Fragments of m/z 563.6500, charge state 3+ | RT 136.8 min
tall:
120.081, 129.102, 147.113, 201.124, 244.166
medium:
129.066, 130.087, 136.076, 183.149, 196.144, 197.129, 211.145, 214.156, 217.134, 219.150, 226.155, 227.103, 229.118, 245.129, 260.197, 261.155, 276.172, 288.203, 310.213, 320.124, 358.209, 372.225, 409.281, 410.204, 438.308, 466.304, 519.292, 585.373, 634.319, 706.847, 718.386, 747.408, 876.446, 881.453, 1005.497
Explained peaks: 147.113: y1, 244.166: y2, 372.225: y4, 519.292: y5, 634.319: y6, 747.408: y7, 876.446: y8, 1005.497: y9, 276.172: b2, 585.373: b5, 129.102: y1-H2O, 130.087: y1-NH3, 226.155: y2-H2O, 129.066: int GA, 183.149: int PI-CO, 201.124: int VE-CO, 211.145: int PI, 229.118: int VE, 310.213: int PIV, 320.124: int DFG, 409.281: int PIVV, 438.308: int KPIV, 120.081: F immonium
Peptide: FKPIVVEELDFGAPK
Posterior probability: 99%
Formula: C81H125N17O22
Calculated mass: 1687.9185 Da
Matched intensity: 75%
Backbone bonds with an ion: 10 of 14
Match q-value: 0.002
Protein: Calpain clp-4 (clp-4, Q8IAA9)
Protein positions: 167-181
Measured neutral mass: 1687.928 Da

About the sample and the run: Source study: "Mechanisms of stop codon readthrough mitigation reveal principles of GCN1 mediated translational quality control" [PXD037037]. Species listed for the study: Caenorhabditis elegans and Homo sapiens. Cleaved with trypsin. Acquisition: HCD on Q Exactive HF.